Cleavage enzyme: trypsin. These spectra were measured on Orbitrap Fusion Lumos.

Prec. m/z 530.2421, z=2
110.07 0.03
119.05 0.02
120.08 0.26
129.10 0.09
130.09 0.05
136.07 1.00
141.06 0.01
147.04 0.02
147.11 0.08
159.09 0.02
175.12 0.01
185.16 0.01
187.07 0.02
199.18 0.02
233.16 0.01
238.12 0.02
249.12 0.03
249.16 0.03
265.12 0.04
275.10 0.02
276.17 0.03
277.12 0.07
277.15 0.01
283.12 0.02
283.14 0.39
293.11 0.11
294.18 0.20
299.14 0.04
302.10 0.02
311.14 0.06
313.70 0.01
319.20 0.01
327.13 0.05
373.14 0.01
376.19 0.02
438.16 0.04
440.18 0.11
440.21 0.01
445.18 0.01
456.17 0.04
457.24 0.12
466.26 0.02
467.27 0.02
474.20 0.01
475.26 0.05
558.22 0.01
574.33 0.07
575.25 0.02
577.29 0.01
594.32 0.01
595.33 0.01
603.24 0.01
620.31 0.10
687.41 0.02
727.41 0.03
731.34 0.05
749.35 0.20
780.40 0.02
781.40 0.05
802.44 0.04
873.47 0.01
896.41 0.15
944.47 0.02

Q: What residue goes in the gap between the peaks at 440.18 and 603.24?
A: gap=163.06; residue=tyrosine (Y); residue mass=163.06

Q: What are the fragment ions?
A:
y1: 147.11
y2: 294.18
y3: 457.24
y4: 620.31
y5: 749.35
y6: 896.41
b2: 311.14
b3: 440.18
b4: 603.24
y1-H2O: 129.10
y1-NH3: 130.09
y2-H2O: 276.17
y2-NH3: 277.15
y5-H2O: 731.34
a2: 283.14
a4: 575.25
internal FE-CO: 249.12
internal EY-CO: 265.12
internal EY-H2O: 275.10
internal FE: 277.12
internal EY: 293.11
internal YY-CO: 299.14
internal YY: 327.13
internal EYY-H2O: 438.16
internal EYY: 456.17
internal YYF: 474.20
F immonium: 120.08
Y immonium: 136.07

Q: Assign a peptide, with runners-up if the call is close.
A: YFEYYFK, 0.99

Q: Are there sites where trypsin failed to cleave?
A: None were missed.